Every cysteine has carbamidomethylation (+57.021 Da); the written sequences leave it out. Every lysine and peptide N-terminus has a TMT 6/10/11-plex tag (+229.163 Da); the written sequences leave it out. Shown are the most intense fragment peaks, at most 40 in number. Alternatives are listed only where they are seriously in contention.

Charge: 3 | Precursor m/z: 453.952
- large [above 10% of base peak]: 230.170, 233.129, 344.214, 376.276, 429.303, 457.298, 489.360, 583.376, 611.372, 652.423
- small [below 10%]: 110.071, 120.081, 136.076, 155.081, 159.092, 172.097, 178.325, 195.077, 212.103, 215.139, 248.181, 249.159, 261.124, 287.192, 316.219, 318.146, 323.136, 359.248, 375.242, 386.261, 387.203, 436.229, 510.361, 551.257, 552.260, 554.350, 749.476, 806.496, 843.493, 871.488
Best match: GGLPGPYIK
ID confidence: very high, 99%
Elemental formula: C59[13C]8H108N12[15N]2O15
Share of listed intensity explained: 92%
Cleavages seen: 8 of 8
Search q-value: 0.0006
Protein: Inosine triphosphate pyrophosphatase (ITPA, Q9BY32)
Residues: 81-89
Protein's organism: Homo sapiens
Observed mass: 1358.834 Da
Residues whose order the peaks leave open: none
Assignments:
y(1) +K	376.276
y(2) +I	489.360
y(3) +Y	652.423
y(4) +P	749.476
y(4) 2+	375.242
y(5) +G	806.496
b(1) +G	287.192
b(2) +G	344.214
b(3) +L	457.298
b(4) +P	554.350
b(5) +G	611.372
b(7) +PY	871.488
y(1)-NH3	359.248
a(2)	316.219
a(3)	429.303
a(5)	583.376
a(7)	843.493
internal-PG	155.081
internal-PY-CO	233.129
internal-PY	261.124
internal-GPY	318.146
imm Y	136.076
cleaved tag	230.170

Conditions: The biological material was derived from Homo sapiens. Sample details: material: cultured cells. Proteins were digested with trypsin. MS2 spectra: HCD, acquired on Orbitrap Fusion Lumos.